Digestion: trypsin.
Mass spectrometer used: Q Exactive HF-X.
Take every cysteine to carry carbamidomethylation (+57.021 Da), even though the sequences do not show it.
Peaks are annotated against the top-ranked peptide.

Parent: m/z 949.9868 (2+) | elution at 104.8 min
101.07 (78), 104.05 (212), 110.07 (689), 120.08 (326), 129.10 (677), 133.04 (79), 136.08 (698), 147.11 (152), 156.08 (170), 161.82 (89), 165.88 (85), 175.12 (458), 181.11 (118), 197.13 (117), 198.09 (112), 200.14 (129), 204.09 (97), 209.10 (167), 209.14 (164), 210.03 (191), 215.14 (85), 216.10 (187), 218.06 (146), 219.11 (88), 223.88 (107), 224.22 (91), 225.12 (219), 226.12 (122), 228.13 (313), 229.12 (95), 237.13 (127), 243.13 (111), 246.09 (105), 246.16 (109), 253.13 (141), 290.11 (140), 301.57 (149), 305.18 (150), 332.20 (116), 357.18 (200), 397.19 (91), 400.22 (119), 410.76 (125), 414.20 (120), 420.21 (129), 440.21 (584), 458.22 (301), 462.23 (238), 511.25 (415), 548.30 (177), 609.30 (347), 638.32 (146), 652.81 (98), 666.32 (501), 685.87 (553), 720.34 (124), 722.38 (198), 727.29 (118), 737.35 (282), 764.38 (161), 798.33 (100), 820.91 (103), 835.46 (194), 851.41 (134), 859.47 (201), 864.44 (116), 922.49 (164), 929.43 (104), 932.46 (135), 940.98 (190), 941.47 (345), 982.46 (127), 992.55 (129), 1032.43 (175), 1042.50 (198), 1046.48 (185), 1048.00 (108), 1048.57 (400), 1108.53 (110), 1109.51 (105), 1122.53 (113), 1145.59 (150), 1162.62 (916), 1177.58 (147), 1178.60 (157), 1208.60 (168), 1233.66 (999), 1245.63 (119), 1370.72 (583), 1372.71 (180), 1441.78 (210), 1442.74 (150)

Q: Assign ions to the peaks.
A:
175.12 → y(1)
462.23 → y(4)
609.30 → y(5)
722.38 → y(6)
835.46 → y(7)
1048.57 → y(10)
1162.62 → y(11)
1233.66 → y(12)
1370.72 → y(13)
685.87 → y(13)++
243.13 → b(2)
357.18 → b(3)
458.22 → b(4)
666.32 → b(6)
737.35 → b(7)
851.41 → b(8)
1145.59 → y(11)-NH3
225.12 → b(2)-H2O
440.21 → b(4)-H2O
511.25 → b(5)-H2O
720.34 → b(7)-NH3
215.14 → a(2)
638.32 → a(6)
940.98 → prec-H2O++
941.47 → prec-NH3++
181.11 → internal-AH-CO
198.09 → internal-NT-H2O
200.14 → internal-IN-CO
209.10 → internal-AH
216.10 → internal-NT
228.13 → internal-IN
400.22 → internal-INTA
110.07 → H immonium
120.08 → F immonium

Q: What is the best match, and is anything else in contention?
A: (+42.01)-SINTAHANGGVLIFTGER
Estimated probability: 0.99